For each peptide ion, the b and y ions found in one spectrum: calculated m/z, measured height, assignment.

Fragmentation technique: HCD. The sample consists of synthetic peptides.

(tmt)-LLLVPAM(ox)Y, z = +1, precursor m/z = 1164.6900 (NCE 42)
329.117,2 <y2>
343.254,69 <b1>
456.338,100 <b2>
569.422,42 <b3>
668.491,5 <b4>

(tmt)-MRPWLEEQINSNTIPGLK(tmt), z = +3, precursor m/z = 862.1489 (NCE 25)
322.221,15 <y4++>
376.276,5 <y1>
546.381,5 <y3>
643.434,100 <y4>
650.339,10 <b8++>
706.882,10 <b9++>
756.518,10 <y5>
763.903,10 <b10++>
807.419,5 <b11++>
864.440,15 <b12++>
914.964,40 <b13++>
971.506,50 <b14++>

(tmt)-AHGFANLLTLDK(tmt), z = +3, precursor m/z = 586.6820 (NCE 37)
219.637,2 <b2++>
248.147,8 <b3++>
301.207,3 <b1>
321.682,23 <b4++>
357.200,34 <b5++>
376.276,36 <y1>
414.222,100 <b6++>
438.266,9 <b2>
470.764,32 <b7++>
491.303,38 <y2>
495.288,13 <b3>
604.387,25 <y3>
642.356,9 <b4>
705.434,48 <y4>
713.393,9 <b5>
818.518,14 <y5>
827.436,19 <b6>
931.603,1 <y6>
940.520,5 <b7>

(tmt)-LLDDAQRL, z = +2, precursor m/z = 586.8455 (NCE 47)
132.102,6 <y1>
288.203,9 <y2>
343.254,50 <b1>
416.262,4 <y3>
456.338,20 <b2>
487.299,53 <y4>
571.365,43 <b3>
602.326,24 <y5>
686.392,100 <b4>
717.353,14 <y6>
757.429,14 <b5>
830.437,9 <y7>

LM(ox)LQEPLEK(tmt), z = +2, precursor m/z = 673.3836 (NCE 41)
261.127,55 <b2>
358.231,2 <y4++>
374.211,9 <b3>
376.276,55 <y1>
505.318,30 <y2>
618.402,14 <y3>
715.455,100 <y4>
844.498,13 <y5>
972.556,2 <y6>
1085.640,5 <y7>